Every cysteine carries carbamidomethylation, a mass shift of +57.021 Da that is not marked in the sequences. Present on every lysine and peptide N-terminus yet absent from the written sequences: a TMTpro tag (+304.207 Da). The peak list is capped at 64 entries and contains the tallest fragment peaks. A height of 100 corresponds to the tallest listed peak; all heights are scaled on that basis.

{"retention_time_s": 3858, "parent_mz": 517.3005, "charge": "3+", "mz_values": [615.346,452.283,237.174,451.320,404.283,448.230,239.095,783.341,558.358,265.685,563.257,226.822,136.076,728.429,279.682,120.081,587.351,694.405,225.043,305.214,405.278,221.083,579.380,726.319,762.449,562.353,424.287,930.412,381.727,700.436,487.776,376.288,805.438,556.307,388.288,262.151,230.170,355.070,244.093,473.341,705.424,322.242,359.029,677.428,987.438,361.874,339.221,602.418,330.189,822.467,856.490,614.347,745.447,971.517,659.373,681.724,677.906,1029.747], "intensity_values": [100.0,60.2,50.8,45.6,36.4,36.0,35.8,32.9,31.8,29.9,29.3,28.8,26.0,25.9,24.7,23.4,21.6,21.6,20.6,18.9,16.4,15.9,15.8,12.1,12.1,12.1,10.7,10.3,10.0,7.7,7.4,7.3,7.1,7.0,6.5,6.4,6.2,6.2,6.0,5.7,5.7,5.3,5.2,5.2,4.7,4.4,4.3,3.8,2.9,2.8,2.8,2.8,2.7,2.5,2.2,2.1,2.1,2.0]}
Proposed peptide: FYLQDQK
Reliability: 99%
Close rivals: n/a
Mods: only the fixed ones; Molecular formula: C60[13C]14H114N12[15N]4O19; Precursor mass error: -0.0 ppm; Share of listed intensity explained: 43%; Organism: Bdellovibrio bacteriovorus; Observed mass: 1548.880 Da; Residues the ladder does not order: none
Identified fragments:
b2 615.35
b1 452.28
y1 451.32
Imm-Y 136.08
b3 728.43
Imm-F 120.08
a2 587.35
y3 694.41
cleaved tag 305.21
y2 579.38
y2-NH3 562.35
a1 424.29
a3 700.44
y4-NH3 805.44
internal QD 244.09
y4 822.47
b4 856.49
b5 971.52

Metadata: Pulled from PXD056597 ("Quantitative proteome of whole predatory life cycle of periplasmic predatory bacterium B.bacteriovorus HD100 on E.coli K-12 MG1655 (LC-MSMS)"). Sample origin: Bdellovibrio bacteriovorus HD100. Cell pellets boiled in SDS/DTT, SP3 cleanup, trypsin digestion, TMTpro 18-plex labelling with pooled reference, high-pH reversed-phase prefractionation into 9 pools, nano-LC C18 DDA on Orbitrap with HCD. Conditions of this sample: strain: HD100 and K-12 MG1655; material: cell pellet; genotype: wild type; medium: Ca/HEPES buffer. Proteins were proteolysed with trypsin. Acquired on Orbitrap Fusion Lumos.